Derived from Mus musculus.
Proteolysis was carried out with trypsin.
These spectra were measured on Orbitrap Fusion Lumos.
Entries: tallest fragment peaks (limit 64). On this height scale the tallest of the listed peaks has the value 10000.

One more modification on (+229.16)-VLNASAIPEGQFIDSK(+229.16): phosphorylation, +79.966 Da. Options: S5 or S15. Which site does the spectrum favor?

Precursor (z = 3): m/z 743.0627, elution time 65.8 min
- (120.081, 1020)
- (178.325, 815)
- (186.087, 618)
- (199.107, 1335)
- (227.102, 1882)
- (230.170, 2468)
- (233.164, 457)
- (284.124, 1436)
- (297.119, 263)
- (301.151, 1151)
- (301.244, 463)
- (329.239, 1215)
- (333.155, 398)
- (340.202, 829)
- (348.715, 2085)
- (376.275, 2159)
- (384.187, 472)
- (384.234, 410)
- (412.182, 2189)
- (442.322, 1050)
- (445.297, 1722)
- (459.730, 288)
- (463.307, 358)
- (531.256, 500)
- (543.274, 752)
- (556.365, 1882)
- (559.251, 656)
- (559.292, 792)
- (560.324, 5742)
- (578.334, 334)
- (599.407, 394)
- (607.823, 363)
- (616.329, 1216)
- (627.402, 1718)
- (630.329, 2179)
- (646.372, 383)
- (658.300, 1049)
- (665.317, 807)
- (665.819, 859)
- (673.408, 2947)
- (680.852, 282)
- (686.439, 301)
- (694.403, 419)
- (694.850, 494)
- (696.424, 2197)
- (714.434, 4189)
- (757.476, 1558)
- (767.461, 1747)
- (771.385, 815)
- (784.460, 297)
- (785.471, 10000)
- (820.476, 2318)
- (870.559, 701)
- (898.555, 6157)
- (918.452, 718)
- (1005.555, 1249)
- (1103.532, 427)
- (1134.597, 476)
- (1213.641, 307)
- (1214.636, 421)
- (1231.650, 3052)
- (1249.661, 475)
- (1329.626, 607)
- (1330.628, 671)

So it is S15: (+229.16)-VLNASAIPEGQFIDS(+79.97)K(+229.16). b5 at 714.434, b6 at 785.471 and b7 at 898.555: consistent with S15, not with S5.

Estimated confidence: very strong
Ion assignments: 120.081: imm(F), 186.087: int(NA), 199.107: int(PE-CO), 227.102: int(PE), 230.170: cleaved tag, 284.124: int(PEG), 301.244: a1, 329.239: b1, 333.155: int(GQF), 376.275: y1, 412.182: int(PEGQ), 442.322: b2, 445.297: y2-H3PO4, 459.730: y5²⁺, 543.274: y2, 556.365: b3, 559.251: int(PEGQF), 560.324: y3-H3PO4, 599.407: a4, 616.329: y9-H3PO4²⁺, 627.402: b4, 658.300: y3, 665.317: y9²⁺, 665.819: y9²⁺ M+1, 673.408: y4-H3PO4, 686.439: a5, 696.424: b5-H2O, 714.434: b5, 757.476: a6, 767.461: b6-H2O, 771.385: y4, 785.471: b6, 820.476: y5-H3PO4, 870.559: a7, 898.555: b7, 918.452: y5, 1005.555: y7-H3PO4, 1103.532: y7, 1134.597: y8-H3PO4, 1231.650: y9-H3PO4, 1329.626: y9, 1330.628: y9 M+1